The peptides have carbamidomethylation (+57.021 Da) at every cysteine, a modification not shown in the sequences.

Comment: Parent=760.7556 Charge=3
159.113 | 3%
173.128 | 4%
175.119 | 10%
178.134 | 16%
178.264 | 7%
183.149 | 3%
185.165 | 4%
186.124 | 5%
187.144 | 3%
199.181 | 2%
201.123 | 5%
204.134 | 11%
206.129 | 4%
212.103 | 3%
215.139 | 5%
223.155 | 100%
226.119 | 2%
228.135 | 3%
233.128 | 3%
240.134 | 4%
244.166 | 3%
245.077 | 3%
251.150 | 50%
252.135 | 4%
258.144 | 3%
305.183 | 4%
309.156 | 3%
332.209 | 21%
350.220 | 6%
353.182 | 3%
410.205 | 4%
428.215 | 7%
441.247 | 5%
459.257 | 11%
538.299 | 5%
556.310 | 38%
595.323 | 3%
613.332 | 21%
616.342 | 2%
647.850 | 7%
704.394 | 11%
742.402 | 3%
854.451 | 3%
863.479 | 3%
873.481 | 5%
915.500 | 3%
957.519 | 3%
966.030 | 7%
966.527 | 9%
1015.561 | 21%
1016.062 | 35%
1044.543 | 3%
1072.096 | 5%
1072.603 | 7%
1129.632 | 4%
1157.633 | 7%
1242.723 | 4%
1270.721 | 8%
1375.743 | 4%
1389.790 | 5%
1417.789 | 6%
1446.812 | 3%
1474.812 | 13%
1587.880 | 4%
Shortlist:
#1 HIVTGTTRPAPYIIFGPPGTGK, 99%
PTMs: none
Molecular formula: C106H166N28O28
Monoisotopic mass: 2279.2426 Da
Error: +1.0 ppm
Cleavages seen: 11 of 21
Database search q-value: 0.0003
Taxon: Homo sapiens
Residues the ladder does not order: G5-Y12, I14-F15, P18-G19, G21-K22
Assignments:
223.155: a2
251.150: b2
556.310: y6
1016.062: y20^2 M+1
613.332: y7
1015.561: y20^2
332.209: b3-18
704.394: b13^2
459.257: y5
204.134: y2
966.527: y19^2 M+1
647.850: b12^2
1072.603: y21^2 M+1
966.030: y19^2
350.220: b3
538.299: y6-18
186.124: y2-18
873.481: y9
1072.096: y21^2
441.247: y5-18
201.123: internal VT
305.183: y3
410.205: internal PPGTG
252.135: internal GPP
240.134: internal VTG-18
173.128: internal VT-28
595.323: y7-18
915.500: y18^2
957.519: y19-17^2
309.156: internal GPPG
353.182: internal PPGT
258.144: internal VTG

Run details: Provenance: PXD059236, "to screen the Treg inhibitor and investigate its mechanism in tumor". The biological source of the sample is Homo sapiens. The enzyme used for digestion was trypsin. Acquisition details: instrument Orbitrap Fusion Lumos, fragmentation HCD.